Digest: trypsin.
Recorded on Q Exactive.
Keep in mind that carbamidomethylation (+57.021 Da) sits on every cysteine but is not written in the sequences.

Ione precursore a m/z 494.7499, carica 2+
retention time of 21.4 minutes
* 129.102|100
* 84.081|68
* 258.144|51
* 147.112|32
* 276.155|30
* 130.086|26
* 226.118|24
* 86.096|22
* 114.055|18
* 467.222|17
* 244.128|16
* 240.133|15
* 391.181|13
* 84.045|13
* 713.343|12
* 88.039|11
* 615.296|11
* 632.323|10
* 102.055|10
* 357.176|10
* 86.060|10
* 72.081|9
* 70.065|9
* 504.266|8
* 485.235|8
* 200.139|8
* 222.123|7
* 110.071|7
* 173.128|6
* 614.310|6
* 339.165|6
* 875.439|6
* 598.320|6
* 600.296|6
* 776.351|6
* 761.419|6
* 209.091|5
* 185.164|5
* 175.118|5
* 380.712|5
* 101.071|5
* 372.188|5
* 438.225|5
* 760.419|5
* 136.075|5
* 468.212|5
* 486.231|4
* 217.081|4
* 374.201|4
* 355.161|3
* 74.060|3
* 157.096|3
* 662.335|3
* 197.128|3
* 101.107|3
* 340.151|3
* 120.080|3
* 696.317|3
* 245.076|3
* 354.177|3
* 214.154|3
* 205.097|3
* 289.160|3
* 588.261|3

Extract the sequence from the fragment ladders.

For precursor m/z 494.7499 and charge 2+: neutral mass 987.485 Da.

y ions in order from the C-terminus, measured from water plus a proton (19.018):
y1 147.112: +128.094 = K
y2 276.155: +129.043 = E
y3 391.181: +115.026 = D
y4 504.266: +113.085 = L/I
y5 632.323: +128.057 = Q
y6 760.419: +128.096 = K
y7 875.439: +115.020 = D
MH+ exceeds the last y ion by 113.05, corresponding to A with the terminal +42.01

b ladder from the N-terminus, baseline proton = 1.007:
b1 114.055: +113.048 = A with the terminal +42.01
b3 357.176: +243.121 = a gap, perhaps D + K, or R + S
b4 485.235: +128.059 = Q
b5 598.320: +113.085 = L/I
b6 713.343: +115.023 = D
The gap from the last b ion to the whole peptide (MH+, less water) is 257.14, which corresponds to a gap, perhaps E + K, or R + T

Matched peptide: [Acetyl]-ADKQIDEK. Calculated mass: 987.487 Da. The mass differences alone cannot distinguish L from I.

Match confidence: firm, 99%
Annotation: 84.05 is immonium E-H2O; 84.08 is immonium K-NH3; 86.06 is a1; 86.10 is immonium L/I; 88.04 is immonium D; 101.07 is immonium Q; 101.11 is immonium K; 102.06 is immonium E; 114.06 is b1; 129.10 is y1-H2O; 130.09 is y1-NH3; 147.11 is y1; 217.08 is internal DE-CO; 244.13 is internal DK; 245.08 is internal DE; 258.14 is y2-H2O; 276.16 is y2; 339.17 is b3-H2O; 340.15 is b3-NH3; 357.18 is b3; 372.19 is internal DKQ; 380.71 is y6 2+; 391.18 is y3; 438.23 is y7 2+; 467.22 is b4-H2O; 468.21 is b4-NH3; 485.24 is b4; 486.23 is parent-NH3 2+; 504.27 is y4; 598.32 is b5; 614.31 is y5-H2O; 615.30 is y5-NH3; 632.32 is y5; 696.32 is b6-NH3; 713.34 is b6; 760.42 is y6; 875.44 is y7